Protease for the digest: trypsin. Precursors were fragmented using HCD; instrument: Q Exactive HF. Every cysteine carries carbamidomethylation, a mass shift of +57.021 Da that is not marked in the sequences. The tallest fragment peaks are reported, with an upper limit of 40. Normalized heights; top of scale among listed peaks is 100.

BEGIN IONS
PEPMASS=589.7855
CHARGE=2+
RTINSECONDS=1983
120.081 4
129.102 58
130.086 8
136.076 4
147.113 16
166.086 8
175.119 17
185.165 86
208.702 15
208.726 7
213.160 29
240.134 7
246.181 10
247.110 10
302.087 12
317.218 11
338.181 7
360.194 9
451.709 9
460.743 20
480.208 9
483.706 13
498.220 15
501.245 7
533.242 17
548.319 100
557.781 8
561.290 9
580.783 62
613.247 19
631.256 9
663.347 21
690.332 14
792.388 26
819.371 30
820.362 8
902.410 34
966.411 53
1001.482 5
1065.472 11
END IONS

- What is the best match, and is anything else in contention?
  #1 IVM[+15.9949]EEEDAVK | 99%

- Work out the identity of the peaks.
  147.113 [y1+ +K]; 246.181 [y2+ +V]; 317.218 [y3+ +A]; 561.290 [y5+ +ED]; 690.332 [y6+ +E]; 819.371 [y7+ +E]; 966.411 [y8+ +M[+15.9949]]; 483.706 [y8++]; 1065.472 [y9+ +V]; 533.242 [y9++]; 213.160 [b2+ +IV]; 360.194 [b3+ +M[+15.9949]]; 129.102 [y1-H2O+]; 130.086 [y1-NH3+]; 902.410 [y8-CH4SO+]; 451.709 [y8-CH4SO++]; 1001.482 [y9-CH4SO+]; 501.245 [y9-CH4SO++]; 185.165 [a2+]; 557.781 [precursor-CH4SO++]; 580.783 [precursor-H2O++]; 247.110 [int VM[+15.9949]]

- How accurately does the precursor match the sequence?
  By calculation the m/z is 589.7841, which means an error of +2.4 ppm.

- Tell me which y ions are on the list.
  y1, y2, y3, y5, y6, y7, y8 and y9.

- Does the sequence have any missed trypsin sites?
  Missed sites: 0.